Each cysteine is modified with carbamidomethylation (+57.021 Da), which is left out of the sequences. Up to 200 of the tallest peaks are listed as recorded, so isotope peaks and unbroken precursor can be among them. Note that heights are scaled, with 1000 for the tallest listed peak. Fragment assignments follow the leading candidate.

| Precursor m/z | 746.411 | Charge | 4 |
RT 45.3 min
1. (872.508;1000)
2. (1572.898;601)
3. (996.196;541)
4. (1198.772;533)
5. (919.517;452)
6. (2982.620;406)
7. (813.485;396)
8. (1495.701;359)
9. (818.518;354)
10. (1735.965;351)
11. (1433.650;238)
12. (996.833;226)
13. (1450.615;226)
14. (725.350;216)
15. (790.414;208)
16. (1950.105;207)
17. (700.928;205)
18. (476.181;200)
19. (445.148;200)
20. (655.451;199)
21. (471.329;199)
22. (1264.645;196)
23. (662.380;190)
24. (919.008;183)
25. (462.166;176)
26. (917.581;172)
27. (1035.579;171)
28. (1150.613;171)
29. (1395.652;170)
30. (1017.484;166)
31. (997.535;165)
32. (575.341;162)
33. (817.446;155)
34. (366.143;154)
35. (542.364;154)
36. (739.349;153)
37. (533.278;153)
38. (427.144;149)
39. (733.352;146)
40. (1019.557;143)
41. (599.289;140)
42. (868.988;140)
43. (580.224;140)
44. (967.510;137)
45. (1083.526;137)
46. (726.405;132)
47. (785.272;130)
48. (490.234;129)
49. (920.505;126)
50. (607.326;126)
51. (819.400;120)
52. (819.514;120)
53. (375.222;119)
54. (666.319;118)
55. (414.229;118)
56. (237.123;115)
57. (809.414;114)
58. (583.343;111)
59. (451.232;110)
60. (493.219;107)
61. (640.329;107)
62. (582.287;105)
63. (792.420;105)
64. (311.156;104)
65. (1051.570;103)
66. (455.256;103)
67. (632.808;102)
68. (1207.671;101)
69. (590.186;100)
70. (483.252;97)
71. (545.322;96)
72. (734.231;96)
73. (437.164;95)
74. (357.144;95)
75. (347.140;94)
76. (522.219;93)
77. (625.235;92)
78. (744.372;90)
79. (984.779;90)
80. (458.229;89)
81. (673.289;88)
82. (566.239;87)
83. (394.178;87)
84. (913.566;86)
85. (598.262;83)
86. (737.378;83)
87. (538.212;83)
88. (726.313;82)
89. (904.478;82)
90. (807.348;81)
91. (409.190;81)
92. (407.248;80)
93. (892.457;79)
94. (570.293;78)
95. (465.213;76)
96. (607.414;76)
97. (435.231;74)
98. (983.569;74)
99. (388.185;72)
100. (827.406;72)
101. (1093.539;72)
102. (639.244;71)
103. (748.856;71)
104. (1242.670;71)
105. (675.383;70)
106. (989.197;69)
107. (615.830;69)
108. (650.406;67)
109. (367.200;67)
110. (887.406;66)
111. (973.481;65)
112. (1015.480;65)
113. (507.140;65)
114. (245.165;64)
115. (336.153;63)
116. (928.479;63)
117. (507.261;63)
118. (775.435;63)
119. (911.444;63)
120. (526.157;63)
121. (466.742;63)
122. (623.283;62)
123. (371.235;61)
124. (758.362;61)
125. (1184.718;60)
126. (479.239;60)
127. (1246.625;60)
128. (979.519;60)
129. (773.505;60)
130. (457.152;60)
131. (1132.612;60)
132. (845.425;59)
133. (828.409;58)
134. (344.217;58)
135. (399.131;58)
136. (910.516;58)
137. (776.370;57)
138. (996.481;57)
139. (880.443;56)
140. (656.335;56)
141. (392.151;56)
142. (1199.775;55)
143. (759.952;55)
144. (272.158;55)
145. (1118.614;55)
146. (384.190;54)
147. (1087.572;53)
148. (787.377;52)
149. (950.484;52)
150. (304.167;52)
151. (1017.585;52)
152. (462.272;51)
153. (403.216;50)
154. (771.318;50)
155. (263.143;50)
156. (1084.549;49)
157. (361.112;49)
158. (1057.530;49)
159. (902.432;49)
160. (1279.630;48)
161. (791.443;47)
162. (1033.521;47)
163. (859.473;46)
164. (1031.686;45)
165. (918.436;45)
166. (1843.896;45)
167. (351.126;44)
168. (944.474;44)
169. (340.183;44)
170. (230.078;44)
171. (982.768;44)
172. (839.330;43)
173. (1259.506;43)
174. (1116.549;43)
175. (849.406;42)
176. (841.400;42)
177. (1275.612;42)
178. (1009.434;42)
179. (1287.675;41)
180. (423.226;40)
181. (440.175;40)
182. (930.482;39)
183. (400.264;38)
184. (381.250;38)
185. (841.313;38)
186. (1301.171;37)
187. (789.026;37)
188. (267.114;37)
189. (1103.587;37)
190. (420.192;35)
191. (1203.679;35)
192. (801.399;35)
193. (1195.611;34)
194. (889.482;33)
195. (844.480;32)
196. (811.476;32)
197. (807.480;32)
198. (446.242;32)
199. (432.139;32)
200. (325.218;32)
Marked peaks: 471.33 [y4], 542.36 [y5 +A], 655.45 [y6 +I], 818.52 [y7 +Y], 917.58 [y8 +V], 650.41 [y12^2], 700.93 [y13^2 +T], 1572.90 [y15 +GD], 1735.97 [y16 +Y], 919.01 [y17^2 +T], 1950.11 [y18 +I], 1033.52 [b11], 859.47 [y16-18^2], 483.25 [b5-18], 570.29 [b6-18], 2982.62 [precursor], 381.25 [int(PALV)], 388.19 [int(ANTT)], 403.22 [int(STIT)], 437.16 [int(TYGD)], 819.51 [y7 isotope]
First choice: LANTTSSGISTITYGDTTPALVYIAPVKK 0.90
Molecular formula: C134H220N32O44
Calculated mass: 2981.5961 Da
Share of listed intensity explained: 17%
Backbone bonds with an ion: 11 of 28
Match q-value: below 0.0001
Taxon: Flavobacterium johnsoniae
Order not fixed by the main ion series: L1-T11, G15-D16, T18-L21, P26-K29

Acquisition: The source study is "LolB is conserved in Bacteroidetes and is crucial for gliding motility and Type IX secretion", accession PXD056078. The sample was obtained from Flavobacterium johnsoniae. Proteolytic enzyme: trypsin. Source instrument: timsTOF Pro.